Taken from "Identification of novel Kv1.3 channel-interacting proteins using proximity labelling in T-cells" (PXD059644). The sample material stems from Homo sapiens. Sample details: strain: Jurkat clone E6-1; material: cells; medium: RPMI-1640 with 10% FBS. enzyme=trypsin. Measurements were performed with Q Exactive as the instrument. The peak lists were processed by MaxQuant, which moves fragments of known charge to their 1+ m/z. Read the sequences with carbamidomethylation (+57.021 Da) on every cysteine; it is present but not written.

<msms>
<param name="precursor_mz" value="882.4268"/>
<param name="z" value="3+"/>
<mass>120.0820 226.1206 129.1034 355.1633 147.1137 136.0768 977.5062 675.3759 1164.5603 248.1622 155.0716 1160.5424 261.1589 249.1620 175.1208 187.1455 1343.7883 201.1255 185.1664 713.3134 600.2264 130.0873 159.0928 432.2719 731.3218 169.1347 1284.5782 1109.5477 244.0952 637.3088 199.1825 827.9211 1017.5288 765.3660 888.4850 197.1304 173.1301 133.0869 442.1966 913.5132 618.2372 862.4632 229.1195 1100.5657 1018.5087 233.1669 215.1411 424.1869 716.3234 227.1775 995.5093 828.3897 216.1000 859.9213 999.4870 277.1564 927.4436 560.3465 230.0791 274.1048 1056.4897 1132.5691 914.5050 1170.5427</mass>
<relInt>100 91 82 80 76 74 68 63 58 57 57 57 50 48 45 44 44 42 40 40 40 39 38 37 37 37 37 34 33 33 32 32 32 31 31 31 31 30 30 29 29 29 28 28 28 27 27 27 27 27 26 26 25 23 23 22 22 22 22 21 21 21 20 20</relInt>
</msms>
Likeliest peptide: TGDESGALPVPQESIM[+15.9949]ENVDQAITK
Posterior probability: 99%
Other candidates: none in contention
Modified residues: oxidation on M16
Molecular formula: C110H181N29O44S
Precursor mass error: +1.8 ppm
Bond coverage: 12 of 24
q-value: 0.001
Species: Homo sapiens
Measured neutral mass: 2644.259 Da
Assignments: y1+ 147.1137, y2+ 248.1622, y5+ 560.3465, y6+ 675.3759, y8+ 888.4850, y9+ 1017.5288, y10+ 1164.5603, y15++ 859.9213, b3+ 274.1048, b7+ 618.2372, b8+ 731.3218, b9+ 828.3897, b10+ 927.4436, y1-H2O+ 129.1034, y1-NH3+ 130.0873, y10-CH4SO+ 1100.5657, y15-CH4SO++ 827.9211, b7-H2O+ 600.2264, b8-H2O+ 713.3134, int(SGA) 216.1000, int(PQE) 355.1633, int(PQES) 442.1966